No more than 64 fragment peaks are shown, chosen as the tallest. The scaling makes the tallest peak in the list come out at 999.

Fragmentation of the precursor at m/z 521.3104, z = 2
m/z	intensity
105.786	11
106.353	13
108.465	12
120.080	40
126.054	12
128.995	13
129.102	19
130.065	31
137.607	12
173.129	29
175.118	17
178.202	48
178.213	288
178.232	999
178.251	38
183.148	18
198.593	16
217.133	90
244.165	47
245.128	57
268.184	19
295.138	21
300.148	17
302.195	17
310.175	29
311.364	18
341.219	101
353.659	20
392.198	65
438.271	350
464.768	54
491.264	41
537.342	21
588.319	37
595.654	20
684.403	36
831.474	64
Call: IPFFVPPPK [secure]
Modifications: none | Elemental formula: C55H80N10O10 | Calculated monoisotopic mass: 1040.6059 Da | Mass error: +0.3 ppm | Share of listed intensity explained: 33% | Cleavages seen: 7 of 8 | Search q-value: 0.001 | Precursor neutral mass: 1040.606 Da
Peaks accounted for:
| m/z | ion |
|---|---|
| 120.080 | imm. F |
| 129.102 | y1-H2O |
| 183.148 | a2 |
| 244.165 | y2 |
| 341.219 | y3 |
| 392.198 | internal-PFF |
| 438.271 | y4 |
| 464.768 | y8^2 |
| 491.264 | internal-PFFV |
| 537.342 | y5 |
| 588.319 | internal-PFFVP |
| 684.403 | y6 |
| 831.474 | y7 |

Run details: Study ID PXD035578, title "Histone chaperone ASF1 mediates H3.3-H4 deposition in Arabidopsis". The sample comes from Arabidopsis thaliana. Co-immunoprecipitation of epitope-tagged ASF1 from young inflorescences; urea digestion with Lys-C and trypsin; C18 desalting; 140 min nano-LC gradient on an in-house ReproSil C18 column; Orbitrap Fusion/Lumos MS/MS. Sample conditions: strain: Col-0; method: IP-MS, 140 min gradient, Orbitrap. The proteins underwent trypsin digestion. Fragment ions were generated by HCD.